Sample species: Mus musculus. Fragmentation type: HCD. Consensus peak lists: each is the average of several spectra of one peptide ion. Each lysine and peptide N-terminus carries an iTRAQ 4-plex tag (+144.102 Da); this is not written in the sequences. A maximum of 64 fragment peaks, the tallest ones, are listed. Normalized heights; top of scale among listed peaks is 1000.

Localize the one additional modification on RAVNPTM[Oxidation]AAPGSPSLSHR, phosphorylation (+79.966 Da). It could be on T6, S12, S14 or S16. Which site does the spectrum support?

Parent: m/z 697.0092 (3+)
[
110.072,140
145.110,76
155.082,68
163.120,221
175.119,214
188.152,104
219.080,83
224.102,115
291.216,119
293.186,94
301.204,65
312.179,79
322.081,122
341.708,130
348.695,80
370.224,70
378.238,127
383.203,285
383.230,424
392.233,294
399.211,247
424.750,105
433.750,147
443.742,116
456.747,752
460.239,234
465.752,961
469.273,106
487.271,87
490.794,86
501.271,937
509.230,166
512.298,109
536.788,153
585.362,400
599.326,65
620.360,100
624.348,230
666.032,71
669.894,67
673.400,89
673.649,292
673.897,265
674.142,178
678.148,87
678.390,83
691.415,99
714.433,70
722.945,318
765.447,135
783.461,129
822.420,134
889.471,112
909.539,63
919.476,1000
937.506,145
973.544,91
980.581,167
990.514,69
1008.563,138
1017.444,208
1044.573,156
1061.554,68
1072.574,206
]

S12, not S14, is consistent with y6²⁺ at 348.695 and y5 at 599.326. S12, not S16, is consistent with y6²⁺ at 348.695, y3 at 399.211 and y4 at 512.298. With the modification on S12 there is a fit to b6²⁺ at 392.233, b7²⁺ at 465.752 and b8²⁺ at 501.271; with it on T6 there is not. The site is S12, that is, RAVNPTM[Oxidation]AAPGS[Phospho]PSLSHR.

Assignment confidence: probable, 90%
Other candidates: RAVNPTM[Oxidation]AAPGSPS[Phospho]LSHR (unlikely, 10%)
Marked peaks, taking the likeliest candidate: {"110.07": "imm. H", "145.11": "tag ion", "155.08": "internal PG", "175.12": "y1", "219.08": "internal M[Oxidation]A", "293.19": "b4²⁺", "312.18": "y2", "322.08": "internal PGS[Phospho]", "341.71": "b5²⁺", "348.70": "y6²⁺", "383.20": "y7-H3PO4²⁺", "383.23": "b6-H2O²⁺", "392.23": "b6²⁺", "399.21": "y3", "456.75": "b7-H2O²⁺", "460.24": "y9-H3PO4²⁺", "465.75": "b7²⁺", "501.27": "b8²⁺", "509.23": "y9²⁺", "512.30": "y4", "536.79": "b9²⁺", "585.36": "b4", "599.33": "y5", "765.45": "b6-H2O", "783.46": "b6", "822.42": "y8-H3PO4", "919.48": "y9-H3PO4", "990.51": "y10-H3PO4", "1008.56": "b9-CH4SO", "1017.44": "y9", "1044.57": "a9", "1061.55": "y11-H3PO4", "1072.57": "b9"}